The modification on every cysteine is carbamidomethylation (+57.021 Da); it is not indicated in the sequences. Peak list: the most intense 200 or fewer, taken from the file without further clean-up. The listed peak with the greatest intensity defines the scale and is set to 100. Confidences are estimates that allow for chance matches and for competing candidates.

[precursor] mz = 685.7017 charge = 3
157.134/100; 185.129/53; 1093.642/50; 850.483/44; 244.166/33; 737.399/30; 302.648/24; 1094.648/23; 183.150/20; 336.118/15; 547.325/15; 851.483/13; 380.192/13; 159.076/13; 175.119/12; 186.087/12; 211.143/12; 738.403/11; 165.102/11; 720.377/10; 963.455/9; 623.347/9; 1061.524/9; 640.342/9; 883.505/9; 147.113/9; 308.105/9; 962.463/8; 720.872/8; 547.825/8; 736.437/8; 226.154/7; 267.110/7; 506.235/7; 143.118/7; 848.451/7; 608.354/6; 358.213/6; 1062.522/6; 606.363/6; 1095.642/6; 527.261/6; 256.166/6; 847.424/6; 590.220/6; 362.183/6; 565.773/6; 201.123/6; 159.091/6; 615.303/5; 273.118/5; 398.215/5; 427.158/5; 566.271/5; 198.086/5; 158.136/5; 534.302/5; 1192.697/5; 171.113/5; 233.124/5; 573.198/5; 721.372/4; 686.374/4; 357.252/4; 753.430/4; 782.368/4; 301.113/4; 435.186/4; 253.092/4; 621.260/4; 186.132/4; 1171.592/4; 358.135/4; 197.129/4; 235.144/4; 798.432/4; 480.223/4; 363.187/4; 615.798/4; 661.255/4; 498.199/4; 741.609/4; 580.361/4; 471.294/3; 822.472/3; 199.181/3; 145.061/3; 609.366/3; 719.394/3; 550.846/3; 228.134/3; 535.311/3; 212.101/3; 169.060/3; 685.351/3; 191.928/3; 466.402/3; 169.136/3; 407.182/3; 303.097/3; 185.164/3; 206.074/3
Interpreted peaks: 147.113 (y1 +K); 244.166 (y2 +P); 357.252 (y3 +I); 623.347 (y5 +HE); 736.437 (y6 +L); 883.505 (y7 +F); 1093.642 (y9 +PI); 547.325 (y9²⁺); 185.129 (b2 +AI); 256.166 (b3 +A); 962.463 (b10); 226.154 (y2-H2O); 157.134 (a2); 273.118 (int SGQ); 301.113 (int QGD); 336.118 (int GDY); 358.135 (int GQGD); 358.213 (int PIF); 362.183 (int LHE-H2O); 380.192 (int LHE); 435.186 (int GDYV); 471.294 (int PIFL); 527.261 (int FLHE); 608.354 (int PIFLH); 737.399 (int PIFLHE); 158.136 (a2+i); 186.132 (b2+i); 547.825 (y9²⁺+i); 738.403 (int PIFLHE+i); 1094.648 (y9+i); 1095.642 (y9+2i)
Proposed peptide: AIASGQGDYVPIFLHEIPK [confident]
Mods: none; Formula: C96H147N23O27; Calculated mass: 2054.0837 Da; Neutral mass: 2054.083 Da

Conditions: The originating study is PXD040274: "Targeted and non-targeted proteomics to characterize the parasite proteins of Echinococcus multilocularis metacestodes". The sample was prepared from Echinococcus multilocularis. Sample conditions: material: metacestode vesicle tissue; method: nanoLC C18, Q Exactive, data-dependent label-free. Protease for the digest: trypsin. These are HCD spectra.